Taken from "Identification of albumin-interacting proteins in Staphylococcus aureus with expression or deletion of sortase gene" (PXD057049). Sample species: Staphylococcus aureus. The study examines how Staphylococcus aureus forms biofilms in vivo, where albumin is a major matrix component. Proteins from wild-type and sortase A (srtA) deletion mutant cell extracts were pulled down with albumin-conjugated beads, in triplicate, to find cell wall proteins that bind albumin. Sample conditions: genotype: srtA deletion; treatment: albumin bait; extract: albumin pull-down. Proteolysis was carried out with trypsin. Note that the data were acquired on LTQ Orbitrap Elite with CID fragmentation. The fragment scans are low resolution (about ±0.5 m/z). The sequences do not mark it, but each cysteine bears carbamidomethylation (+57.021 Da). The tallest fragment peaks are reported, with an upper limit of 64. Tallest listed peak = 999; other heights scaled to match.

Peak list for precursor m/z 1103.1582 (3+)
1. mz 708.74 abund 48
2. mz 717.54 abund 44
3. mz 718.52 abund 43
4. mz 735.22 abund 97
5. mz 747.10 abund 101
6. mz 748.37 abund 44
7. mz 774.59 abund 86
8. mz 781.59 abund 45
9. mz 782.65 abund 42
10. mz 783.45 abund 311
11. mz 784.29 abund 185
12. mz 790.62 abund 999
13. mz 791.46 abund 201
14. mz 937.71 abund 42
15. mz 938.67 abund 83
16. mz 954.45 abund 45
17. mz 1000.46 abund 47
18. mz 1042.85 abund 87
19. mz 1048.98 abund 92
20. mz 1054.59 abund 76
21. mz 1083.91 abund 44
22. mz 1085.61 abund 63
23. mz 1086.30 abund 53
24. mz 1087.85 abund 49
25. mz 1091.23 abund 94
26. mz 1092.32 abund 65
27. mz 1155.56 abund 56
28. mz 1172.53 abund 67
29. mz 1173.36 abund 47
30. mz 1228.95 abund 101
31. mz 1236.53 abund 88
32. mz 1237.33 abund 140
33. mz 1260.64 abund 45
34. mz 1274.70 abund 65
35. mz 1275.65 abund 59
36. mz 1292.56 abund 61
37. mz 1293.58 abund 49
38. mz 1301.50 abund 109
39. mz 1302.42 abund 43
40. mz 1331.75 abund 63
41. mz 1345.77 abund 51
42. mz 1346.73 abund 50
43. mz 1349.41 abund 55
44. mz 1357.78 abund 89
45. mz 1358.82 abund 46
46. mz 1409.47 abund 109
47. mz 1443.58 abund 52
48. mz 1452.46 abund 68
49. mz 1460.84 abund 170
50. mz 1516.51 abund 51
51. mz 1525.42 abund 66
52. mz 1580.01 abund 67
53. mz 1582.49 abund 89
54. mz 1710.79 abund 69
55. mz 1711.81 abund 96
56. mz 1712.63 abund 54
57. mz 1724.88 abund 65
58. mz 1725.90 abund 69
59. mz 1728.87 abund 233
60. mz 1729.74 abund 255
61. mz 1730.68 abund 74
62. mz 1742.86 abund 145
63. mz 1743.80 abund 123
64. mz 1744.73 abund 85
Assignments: none made
Match: no reliable match
Observed mass: 3306.453 Da